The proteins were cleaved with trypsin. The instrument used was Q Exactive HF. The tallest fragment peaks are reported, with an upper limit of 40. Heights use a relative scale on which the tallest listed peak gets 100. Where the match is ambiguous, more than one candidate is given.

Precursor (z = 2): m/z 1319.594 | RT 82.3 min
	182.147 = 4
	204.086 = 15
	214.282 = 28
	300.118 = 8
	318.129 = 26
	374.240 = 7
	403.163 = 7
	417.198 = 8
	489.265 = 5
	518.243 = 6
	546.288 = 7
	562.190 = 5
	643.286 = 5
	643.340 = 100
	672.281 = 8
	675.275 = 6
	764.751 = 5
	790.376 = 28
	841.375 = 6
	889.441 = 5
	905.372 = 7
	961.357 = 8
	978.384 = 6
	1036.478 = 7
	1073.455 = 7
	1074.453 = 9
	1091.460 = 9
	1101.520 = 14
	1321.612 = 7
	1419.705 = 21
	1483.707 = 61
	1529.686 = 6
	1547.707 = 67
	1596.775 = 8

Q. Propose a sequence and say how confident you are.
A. TTDVTGNC(cam)ELPEGVEM(ox)VM(ox)PGDNIK (confidence 0.99)

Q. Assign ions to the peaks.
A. b3-H2O = 300.118, b3 = 318.129, y3 = 374.240, internal C(cam)EL = 403.163, b4 = 417.198, y4 = 489.265, b5 = 518.243, y5 = 546.288, y6 = 643.340, b7-NH3 = 672.281, y7 = 790.376, y8 = 889.441, b9-NH3 = 961.357, b9 = 978.384, y9 = 1036.478, b10-H2O = 1073.455, b10-H2O iso1 = 1074.453, b10 = 1091.460, y10-CH4SO = 1101.520, y12 = 1321.612, y14-CH4SO = 1483.707, y14-H2O = 1529.686, y14 = 1547.707

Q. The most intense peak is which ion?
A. m/z 643.340 is due to y6, that is, the last 6 residues (PGDNIK), charge 1+.

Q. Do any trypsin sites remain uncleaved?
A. No missed cleavages.

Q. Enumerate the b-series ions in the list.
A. b3, b4, b5, b9 and b10.